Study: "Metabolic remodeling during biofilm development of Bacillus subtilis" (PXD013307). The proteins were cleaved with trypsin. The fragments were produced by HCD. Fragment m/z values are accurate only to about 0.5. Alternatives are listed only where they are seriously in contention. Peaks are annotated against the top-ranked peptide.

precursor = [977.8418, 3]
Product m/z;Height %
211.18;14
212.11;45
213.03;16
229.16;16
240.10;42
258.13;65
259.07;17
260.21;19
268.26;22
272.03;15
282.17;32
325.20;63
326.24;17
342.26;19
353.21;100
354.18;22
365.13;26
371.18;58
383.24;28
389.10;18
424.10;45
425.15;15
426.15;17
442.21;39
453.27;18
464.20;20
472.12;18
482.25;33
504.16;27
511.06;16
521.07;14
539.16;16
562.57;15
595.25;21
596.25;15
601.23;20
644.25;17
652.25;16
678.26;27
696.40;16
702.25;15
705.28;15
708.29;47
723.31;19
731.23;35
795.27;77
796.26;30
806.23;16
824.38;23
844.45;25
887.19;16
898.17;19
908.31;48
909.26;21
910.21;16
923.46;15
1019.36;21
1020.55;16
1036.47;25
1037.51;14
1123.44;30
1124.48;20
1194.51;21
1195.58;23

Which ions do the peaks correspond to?
y2 (260.21), y3 (389.10), y4 (504.16), y6 (708.29), y7 (795.27), y8 (908.31), y9 (1036.47), y10 (1123.44), y11 (1194.51), y16^2 (898.17), b2 (258.13), b3 (371.18), b4 (442.21), b5 (539.16), b6 (652.25), b7 (723.31), b8 (824.38), b9 (923.46), b14^2 (731.23), y9-NH3 (1019.36), b2-H2O (240.10), b4-H2O (424.10), b7-H2O (705.28), y7+i (796.26), y8+i (909.26), y9-NH3+i (1020.55), y9+i (1037.51), y10+i (1124.48)

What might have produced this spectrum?
EQLAPLATVITPNLFEASQLSGM(ox)DELK
Confidence in the match: very strong, 99%
Not ruled out: none in contention

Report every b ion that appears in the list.
b2, b3, b4, b5, b6, b7, b8, b9 and b14.

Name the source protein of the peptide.
Pyridoxine kinase (pdxK, P39610), residues 129 to 155.

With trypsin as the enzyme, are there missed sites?
The peptide contains none.

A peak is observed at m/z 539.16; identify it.
Ion b5 is the peak at m/z 539.16: the first 5 residues (EQLAP), charge 1+.